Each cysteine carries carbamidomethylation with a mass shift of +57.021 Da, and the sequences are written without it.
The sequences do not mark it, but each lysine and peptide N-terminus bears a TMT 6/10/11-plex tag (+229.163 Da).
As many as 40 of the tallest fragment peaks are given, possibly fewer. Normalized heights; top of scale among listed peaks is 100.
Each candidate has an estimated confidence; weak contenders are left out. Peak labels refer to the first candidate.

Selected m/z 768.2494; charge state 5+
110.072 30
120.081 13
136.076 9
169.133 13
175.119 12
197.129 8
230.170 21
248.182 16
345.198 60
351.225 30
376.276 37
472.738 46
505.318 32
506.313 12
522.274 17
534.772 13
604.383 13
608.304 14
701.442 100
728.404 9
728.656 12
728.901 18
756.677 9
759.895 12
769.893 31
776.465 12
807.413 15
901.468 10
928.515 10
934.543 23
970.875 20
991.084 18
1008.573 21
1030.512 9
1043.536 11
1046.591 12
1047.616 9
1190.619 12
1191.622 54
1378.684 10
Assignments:
m/z 110.072: imm(H)
m/z 120.081: imm(F)
m/z 136.076: imm(Y)
m/z 169.133: int. VP-CO
m/z 197.129: int. VP
m/z 230.170: whole tag
m/z 351.225: y4++
m/z 376.276: y1+
m/z 472.738: b6++
m/z 505.318: y2+
m/z 522.274: b7++
m/z 604.383: y3+
m/z 701.442: y4+
m/z 807.413: b5+
m/z 970.875: b20+++
m/z 1008.573: b21+++
m/z 1043.536: b7+
Top hit: GYEEVHVPALKPKPFGSEEQLLPVEK (probable, 90%)
Mods: only the fixed ones; Error: +5.4 ppm; Observed mass: 3836.211 Da; Order not fixed by the main ion series: G1-V5, P8-Q20

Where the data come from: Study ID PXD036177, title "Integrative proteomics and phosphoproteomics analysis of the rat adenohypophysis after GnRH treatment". The sample analysed here came from Rattus norvegicus. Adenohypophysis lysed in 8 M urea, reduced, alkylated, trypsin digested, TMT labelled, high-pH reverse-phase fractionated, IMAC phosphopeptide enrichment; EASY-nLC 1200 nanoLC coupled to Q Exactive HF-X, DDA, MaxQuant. The sample: material: adenohypophysis; multiplexed conditions: negative control and GnRH (gonadorelin) treated. Digestion was done with trypsin. These are HCD spectra.